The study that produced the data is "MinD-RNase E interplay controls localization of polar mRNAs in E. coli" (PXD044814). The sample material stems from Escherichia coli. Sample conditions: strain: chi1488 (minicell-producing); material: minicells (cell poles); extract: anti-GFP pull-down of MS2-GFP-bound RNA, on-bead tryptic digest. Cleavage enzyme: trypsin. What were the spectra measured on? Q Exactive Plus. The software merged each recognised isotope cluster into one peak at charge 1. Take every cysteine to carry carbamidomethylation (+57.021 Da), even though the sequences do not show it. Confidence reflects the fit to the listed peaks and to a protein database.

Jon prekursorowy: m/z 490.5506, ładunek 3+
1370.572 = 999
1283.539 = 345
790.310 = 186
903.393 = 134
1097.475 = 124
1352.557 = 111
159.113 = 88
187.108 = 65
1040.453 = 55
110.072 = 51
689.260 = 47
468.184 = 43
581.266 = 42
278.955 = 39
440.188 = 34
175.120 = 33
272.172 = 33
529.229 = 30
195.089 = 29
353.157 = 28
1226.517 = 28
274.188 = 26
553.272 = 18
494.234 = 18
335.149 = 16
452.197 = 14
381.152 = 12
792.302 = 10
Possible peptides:
  VSGEGHITCGHCR (prob. 0.99)
PTMs: only the fixed ones
Precursor mass error: +0.0 ppm
Matched intensity: 89%
Bond coverage: 11 of 12
Measured neutral mass: 1468.630 Da
Order not shown by the fragments: G10-H11
Peaks accounted for: 175.12 (y1), 335.15 (y2), 529.23 (y4), 689.26 (y5), 790.31 (y6), 903.39 (y7), 452.20 (y7(2+)), 1040.45 (y8), 1097.48 (y9), 1226.52 (y10), 1283.54 (y11), 1370.57 (y12), 187.11 (b2), 1352.56 (y12-H2O), 159.11 (a2), 195.09 (internal GH), 381.15 (internal GEGH), 110.07 (H immonium)